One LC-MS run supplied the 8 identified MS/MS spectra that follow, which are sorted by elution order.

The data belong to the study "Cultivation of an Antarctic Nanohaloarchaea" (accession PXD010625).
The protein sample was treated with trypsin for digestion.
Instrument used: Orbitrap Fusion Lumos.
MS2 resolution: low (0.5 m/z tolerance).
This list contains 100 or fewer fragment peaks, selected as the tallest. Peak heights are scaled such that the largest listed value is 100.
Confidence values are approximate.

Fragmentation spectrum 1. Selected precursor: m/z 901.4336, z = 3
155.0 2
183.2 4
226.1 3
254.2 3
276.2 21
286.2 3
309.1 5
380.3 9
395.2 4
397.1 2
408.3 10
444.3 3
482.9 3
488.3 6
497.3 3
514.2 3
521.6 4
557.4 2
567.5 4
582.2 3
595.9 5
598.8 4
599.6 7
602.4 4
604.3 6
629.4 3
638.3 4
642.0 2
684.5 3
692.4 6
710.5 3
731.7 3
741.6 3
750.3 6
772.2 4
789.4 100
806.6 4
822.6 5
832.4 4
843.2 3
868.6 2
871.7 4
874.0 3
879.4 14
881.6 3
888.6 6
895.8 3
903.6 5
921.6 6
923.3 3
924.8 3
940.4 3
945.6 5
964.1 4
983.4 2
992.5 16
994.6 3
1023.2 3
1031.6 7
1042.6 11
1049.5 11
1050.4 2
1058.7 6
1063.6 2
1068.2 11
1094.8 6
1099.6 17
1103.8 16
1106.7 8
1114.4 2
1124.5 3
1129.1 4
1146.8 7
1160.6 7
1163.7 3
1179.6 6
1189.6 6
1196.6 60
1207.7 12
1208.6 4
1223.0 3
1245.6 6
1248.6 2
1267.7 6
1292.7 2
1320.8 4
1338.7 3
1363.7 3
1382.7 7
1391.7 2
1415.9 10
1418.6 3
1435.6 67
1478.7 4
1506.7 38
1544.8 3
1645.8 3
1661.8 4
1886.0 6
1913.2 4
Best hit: MGREFEELGGTLDAPGPGVPGFPDTR (99%)
Elemental formula: C118H180N32O39S; Precursor mass error: -0.6 ppm; Matched intensity: 58%; Bonds covered: 16 of 25; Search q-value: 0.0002; Order taken from the database: M1-E6, G10-T11, G21-F22, P23-D24, T25-R26
Assignments:
276.2 y2
488.3 y4
692.4 y6
789.4 y7
395.2 y7^2+
888.6 y8
945.6 y9
1042.6 y10
1099.6 y11
1196.6 y12
598.8 y12^2+
1267.7 y13
1382.7 y14
750.3 b6
879.4 b7
992.5 b8
1049.5 b9
1207.7 b11
1435.6 b13
1506.7 b14
1189.6 b11-H2O
1418.6 b13-NH3
1292.7 a12
1050.4 b9 13C
1208.6 b11 13C

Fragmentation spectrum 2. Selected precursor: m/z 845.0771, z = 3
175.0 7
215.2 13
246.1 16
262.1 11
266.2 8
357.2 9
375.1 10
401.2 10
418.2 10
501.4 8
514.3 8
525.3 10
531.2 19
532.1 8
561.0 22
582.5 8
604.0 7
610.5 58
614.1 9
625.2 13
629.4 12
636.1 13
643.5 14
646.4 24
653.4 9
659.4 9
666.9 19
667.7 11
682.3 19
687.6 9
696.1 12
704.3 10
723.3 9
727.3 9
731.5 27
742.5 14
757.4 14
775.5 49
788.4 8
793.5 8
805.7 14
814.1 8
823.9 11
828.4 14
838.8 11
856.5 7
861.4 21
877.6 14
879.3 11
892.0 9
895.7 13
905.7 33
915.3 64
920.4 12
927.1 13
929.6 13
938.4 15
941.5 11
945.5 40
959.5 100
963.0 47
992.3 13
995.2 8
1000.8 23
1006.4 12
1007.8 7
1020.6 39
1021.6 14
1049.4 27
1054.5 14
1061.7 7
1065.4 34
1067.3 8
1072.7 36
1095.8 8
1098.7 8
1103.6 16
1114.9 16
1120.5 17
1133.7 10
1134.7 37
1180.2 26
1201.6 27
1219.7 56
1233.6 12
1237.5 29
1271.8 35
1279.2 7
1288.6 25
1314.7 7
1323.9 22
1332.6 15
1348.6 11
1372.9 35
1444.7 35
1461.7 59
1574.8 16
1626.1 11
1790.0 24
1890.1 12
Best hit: VAGIGHPDNAGDDLEILAEDIQDR (90%)
Elemental formula: C106H169N31O41; Precursor mass error: +0.1 ppm; Matched intensity: 30%; Bonds covered: 9 of 23; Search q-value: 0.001; Order taken from the database: V1-N9, A10-D13, L17-A18, D20-I21, Q22-D23
Assignments:
175.0 y1
418.2 y3
646.4 y5
775.5 y6
959.5 y8
1072.7 y9
1201.6 y10
861.4 b9
1219.7 b13
610.5 b13^2+
1332.6 b14
666.9 b14^2+
1461.7 b15
731.5 b15^2+
1574.8 b16
1180.2 b23^2+
757.4 y6-H2O

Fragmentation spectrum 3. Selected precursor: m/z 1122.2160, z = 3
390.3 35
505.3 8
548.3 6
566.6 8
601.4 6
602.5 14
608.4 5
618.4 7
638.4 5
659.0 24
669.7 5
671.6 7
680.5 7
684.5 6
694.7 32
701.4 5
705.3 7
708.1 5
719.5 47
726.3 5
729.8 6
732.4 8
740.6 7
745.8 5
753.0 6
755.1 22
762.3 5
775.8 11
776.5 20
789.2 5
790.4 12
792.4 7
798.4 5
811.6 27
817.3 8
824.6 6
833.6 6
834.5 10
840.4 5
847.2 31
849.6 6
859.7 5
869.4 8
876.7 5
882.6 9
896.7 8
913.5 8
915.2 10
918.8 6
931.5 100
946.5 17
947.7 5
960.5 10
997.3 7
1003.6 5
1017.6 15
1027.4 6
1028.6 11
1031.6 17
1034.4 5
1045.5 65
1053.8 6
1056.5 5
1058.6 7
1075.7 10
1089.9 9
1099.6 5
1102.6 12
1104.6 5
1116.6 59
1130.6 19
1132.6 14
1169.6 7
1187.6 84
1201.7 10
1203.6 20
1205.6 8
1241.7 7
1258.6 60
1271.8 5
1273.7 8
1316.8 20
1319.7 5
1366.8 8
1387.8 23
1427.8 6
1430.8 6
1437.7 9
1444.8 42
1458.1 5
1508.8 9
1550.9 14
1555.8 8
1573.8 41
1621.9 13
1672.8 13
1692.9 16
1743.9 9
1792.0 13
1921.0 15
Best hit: LAPEHPFPAAVADAYAAVEWAAANPDTIDGTGR (99%)
Elemental formula: C151H222N40O48; Precursor mass error: +3.0 ppm; Matched intensity: 69%; Bonds covered: 23 of 32; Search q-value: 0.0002; Order taken from the database: L1-H5, P6-F7, P8-A9, G30-R33
Assignments:
390.3 y4
505.3 y5
618.4 y6
719.5 y7
834.5 y8
931.5 y9
1045.5 y10
1116.6 y11
1187.6 y12
1258.6 y13
1444.8 y14
1573.8 y15
1672.8 y16
1743.9 y17
548.3 b5
792.4 b7
960.5 b9
1031.6 b10
1130.6 b11
1201.7 b12
1316.8 b13
659.0 b13^2+
1387.8 b14
694.7 b14^2+
1550.9 b15
1621.9 b16
811.6 b16^2+
1692.9 b17
847.2 b17^2+
1792.0 b18
896.7 b18^2+
1921.0 b19
1089.9 b21^2+
1430.8 b28^2+
701.4 y7-H2O
913.5 y9-H2O
1099.6 y11-NH3
1169.6 y12-H2O
1241.7 y13-NH3
1427.8 y14-NH3
1555.8 y15-H2O
1003.6 a10
1102.6 a11
1028.6 y30^3+ or y10-NH3

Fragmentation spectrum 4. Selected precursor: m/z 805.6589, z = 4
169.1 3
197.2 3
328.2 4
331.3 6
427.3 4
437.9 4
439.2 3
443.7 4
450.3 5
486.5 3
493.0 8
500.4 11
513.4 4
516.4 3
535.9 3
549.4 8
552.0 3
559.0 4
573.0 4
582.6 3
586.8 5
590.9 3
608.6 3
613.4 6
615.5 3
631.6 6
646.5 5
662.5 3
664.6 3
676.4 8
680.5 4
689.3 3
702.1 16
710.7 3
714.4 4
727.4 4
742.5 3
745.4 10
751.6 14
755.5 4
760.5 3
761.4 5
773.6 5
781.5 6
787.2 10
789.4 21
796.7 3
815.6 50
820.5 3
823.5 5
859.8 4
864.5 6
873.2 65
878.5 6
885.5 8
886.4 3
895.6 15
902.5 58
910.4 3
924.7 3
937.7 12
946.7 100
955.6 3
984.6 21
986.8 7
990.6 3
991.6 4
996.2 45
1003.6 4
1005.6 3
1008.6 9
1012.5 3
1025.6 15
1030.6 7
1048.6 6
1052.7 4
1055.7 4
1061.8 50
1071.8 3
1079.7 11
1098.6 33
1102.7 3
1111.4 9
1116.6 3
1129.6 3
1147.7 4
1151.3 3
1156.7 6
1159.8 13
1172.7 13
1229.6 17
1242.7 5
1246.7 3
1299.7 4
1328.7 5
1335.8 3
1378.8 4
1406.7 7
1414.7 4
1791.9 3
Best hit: FFEHDLIPVMVFDGAVTELKADEVADRR (99%)
Elemental formula: C145H223N37O44S; Precursor mass error: -0.2 ppm; Matched intensity: 63%; Bonds covered: 14 of 27; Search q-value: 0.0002; Order taken from the database: F1-D5, V16-E18, L19-D22, E23-D26
Assignments:
331.3 y2
745.4 y6
1172.7 y10
586.8 y10^2+
751.6 y13^2+
787.2 y14^2+
815.6 y15^2+
873.2 y16^2+
946.7 y17^2+
996.2 y18^2+
1061.8 y19^2+
1111.4 y20^2+
1159.8 y21^2+
676.4 b5
789.4 b6
902.5 b7
1098.6 b9
1229.6 b10
615.5 b10^2+
1328.7 b11
727.4 y6-H2O
937.7 y17-H2O^2+
885.5 b7-NH3
761.4 a6
500.4 b8^2+ or y4-NH3
702.1 y12^2+ or y19-H2O^3+
886.4 b7-NH3 13C

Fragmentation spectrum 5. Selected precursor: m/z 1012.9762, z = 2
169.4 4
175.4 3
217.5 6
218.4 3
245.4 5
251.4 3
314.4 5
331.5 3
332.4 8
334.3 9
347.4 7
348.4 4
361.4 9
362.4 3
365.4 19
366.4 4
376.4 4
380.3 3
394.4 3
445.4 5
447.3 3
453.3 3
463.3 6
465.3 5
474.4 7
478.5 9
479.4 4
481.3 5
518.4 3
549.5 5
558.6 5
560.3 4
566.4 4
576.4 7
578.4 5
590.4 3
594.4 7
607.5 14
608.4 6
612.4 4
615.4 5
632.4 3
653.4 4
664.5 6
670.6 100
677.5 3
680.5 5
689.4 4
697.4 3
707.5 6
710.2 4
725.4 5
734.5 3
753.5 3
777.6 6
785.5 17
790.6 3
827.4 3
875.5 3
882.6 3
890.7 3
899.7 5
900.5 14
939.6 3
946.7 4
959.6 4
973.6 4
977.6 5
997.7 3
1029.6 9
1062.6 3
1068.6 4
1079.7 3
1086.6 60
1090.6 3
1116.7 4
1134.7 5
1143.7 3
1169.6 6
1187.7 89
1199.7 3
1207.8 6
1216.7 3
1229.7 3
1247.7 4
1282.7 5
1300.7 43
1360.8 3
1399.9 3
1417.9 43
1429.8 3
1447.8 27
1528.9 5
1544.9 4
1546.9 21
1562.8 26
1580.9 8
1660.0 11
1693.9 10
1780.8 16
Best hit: LMSMDFLTGEDDPVIWR (99%)
Elemental formula: C90H137N21O28S2; Precursor mass error: -0.2 ppm; Matched intensity: 59%; Bonds covered: 13 of 16; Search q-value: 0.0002; Order taken from the database: L1-M2, P13-V14, W16-R17
Assignments:
361.4 y2
474.4 y3
670.6 y5
785.5 y6
900.5 y7
1029.6 y8
1086.6 y9
1187.7 y10
594.4 y10^2+
1300.7 y11
1447.8 y12
1562.8 y13
1693.9 y14
1780.8 y15
245.4 b2
332.4 b3
463.3 b4
578.4 b5
725.4 b6
939.6 b8
653.4 y5-NH3
882.6 y7-H2O
1068.6 y9-H2O
1169.6 y10-H2O
1282.7 y11-H2O
1429.8 y12-H2O
1544.9 y13-H2O
314.4 b3-H2O
445.4 b4-H2O
560.3 b5-H2O
707.5 b6-H2O
697.4 a6
362.4 y2 13C

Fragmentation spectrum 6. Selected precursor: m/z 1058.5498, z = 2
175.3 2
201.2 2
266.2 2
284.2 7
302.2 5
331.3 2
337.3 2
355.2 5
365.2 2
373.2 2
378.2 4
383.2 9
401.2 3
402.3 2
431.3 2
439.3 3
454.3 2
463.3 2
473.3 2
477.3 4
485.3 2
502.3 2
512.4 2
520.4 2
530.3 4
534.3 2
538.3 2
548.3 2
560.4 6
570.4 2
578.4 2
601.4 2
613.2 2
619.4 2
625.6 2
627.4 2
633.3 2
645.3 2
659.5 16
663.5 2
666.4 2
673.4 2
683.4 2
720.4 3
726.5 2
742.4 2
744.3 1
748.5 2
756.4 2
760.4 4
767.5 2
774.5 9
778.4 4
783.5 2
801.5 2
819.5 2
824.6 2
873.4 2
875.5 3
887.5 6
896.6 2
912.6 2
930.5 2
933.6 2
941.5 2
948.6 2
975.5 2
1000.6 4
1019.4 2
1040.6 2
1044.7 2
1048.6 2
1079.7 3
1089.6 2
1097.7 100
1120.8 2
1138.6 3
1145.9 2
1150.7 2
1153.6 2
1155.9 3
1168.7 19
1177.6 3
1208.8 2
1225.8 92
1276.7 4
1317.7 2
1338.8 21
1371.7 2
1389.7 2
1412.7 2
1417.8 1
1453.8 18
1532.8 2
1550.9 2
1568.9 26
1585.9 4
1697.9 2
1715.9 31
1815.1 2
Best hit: EATVFDDIGAPLLDVSAAGVR (99%)
Elemental formula: C93H150N24O32; Precursor mass error: +0.1 ppm; Matched intensity: 75%; Bonds covered: 16 of 20; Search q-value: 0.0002; Order taken from the database: E1-T3, G19-V20
Assignments:
175.3 y1
331.3 y3
473.3 y5
560.4 y6
659.5 y7
774.5 y8
887.5 y9
1000.6 y10
1097.7 y11
1168.7 y12
1225.8 y13
1338.8 y14
1453.8 y15
1568.9 y16
1715.9 y17
1815.1 y18
302.2 b3
401.2 b4
548.3 b5
778.4 b7
1079.7 y11-H2O
1150.7 y12-H2O
1208.8 y13-NH3
284.2 b3-H2O
383.2 b4-H2O
530.3 b5-H2O
645.3 b6-H2O
760.4 b7-H2O
873.4 b8-H2O
930.5 b9-H2O
373.2 a4
520.4 a5

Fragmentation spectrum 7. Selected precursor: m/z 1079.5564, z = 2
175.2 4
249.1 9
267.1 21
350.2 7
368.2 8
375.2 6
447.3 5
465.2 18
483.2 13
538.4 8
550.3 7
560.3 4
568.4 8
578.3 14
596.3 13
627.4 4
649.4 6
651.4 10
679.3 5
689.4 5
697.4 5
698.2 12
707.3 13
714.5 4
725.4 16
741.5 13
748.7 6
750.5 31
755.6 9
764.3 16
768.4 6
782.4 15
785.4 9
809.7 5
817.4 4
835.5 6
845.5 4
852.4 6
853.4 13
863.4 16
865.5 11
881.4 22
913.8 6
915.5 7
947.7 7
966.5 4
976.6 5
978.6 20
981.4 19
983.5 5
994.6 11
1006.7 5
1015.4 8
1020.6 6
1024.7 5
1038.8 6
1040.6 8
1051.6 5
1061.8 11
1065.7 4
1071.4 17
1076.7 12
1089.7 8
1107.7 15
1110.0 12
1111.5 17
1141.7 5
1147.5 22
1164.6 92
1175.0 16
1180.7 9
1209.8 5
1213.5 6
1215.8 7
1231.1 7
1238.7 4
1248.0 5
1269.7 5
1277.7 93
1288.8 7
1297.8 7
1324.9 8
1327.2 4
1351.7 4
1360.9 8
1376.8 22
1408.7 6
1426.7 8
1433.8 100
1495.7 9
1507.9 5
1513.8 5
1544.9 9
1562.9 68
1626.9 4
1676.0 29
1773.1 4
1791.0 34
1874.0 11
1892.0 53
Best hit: EHTDLEGVLGELDVLYVTR (99%)
Elemental formula: C95H152N24O33; Precursor mass error: +1.3 ppm; Matched intensity: 70%; Bonds covered: 17 of 18; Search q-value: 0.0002; Order taken from the database: V17-T18
Assignments:
175.2 y1
375.2 y3
538.4 y4
651.4 y5
750.5 y6
865.5 y7
978.6 y8
1107.7 y9
1164.6 y10
1277.7 y11
1376.8 y12
1433.8 y13
1562.9 y14
1676.0 y15
1791.0 y16
1892.0 y17
1015.4 y18^2+
267.1 b2
368.2 b3
483.2 b4
596.3 b5
725.4 b6
782.4 b7
881.4 b8
994.6 b9
1051.6 b10
1180.7 b11
1408.7 b13
1507.9 b14
1089.7 y9-H2O
1544.9 y14-H2O
1773.1 y16-H2O
1874.0 y17-H2O
249.1 b2-H2O
350.2 b3-H2O
465.2 b4-H2O
578.3 b5-H2O
707.3 b6-H2O
764.3 b7-H2O
863.4 b8-H2O
976.6 b9-H2O
568.4 a5
697.4 a6
853.4 a8
966.5 a9
1071.4 precursor-NH3^2+

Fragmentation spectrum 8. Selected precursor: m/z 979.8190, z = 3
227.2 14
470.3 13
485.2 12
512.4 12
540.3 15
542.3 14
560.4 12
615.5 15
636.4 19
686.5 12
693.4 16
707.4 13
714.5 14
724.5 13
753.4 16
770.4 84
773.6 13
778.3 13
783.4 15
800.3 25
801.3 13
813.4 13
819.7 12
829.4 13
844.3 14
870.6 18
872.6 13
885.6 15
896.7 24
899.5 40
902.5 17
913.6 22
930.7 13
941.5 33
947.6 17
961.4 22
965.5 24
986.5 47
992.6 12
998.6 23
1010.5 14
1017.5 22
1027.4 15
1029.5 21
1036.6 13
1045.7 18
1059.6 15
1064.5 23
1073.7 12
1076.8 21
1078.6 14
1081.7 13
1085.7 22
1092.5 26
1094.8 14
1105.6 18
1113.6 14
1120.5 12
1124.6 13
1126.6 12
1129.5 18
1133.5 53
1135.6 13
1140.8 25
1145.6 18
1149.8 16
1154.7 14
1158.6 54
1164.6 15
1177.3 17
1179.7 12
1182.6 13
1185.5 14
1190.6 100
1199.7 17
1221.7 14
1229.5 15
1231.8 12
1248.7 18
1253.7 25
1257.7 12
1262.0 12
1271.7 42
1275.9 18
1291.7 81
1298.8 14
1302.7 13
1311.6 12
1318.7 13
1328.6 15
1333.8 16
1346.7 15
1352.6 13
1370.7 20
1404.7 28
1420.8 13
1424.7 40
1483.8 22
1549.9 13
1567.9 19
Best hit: LLAATDESIDEIVYLTGFSEPSTFYR (99%)
Elemental formula: C134H201N29O45; Precursor mass error: +0.7 ppm; Matched intensity: 34%; Bonds covered: 15 of 25; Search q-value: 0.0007; Order taken from the database: A3-T5, E7-D10, P21-T23, F24-R26
Assignments:
485.2 y3
770.4 y6
899.5 y7
986.5 y8
1133.5 y9
1190.6 y10
1291.7 y11
1404.7 y12
1567.9 y13
1177.3 y20^2+
227.2 b2
470.3 b5
1029.5 b10
1158.6 b11
1271.7 b12
1370.7 b13
753.4 y6-NH3
1253.7 b12-H2O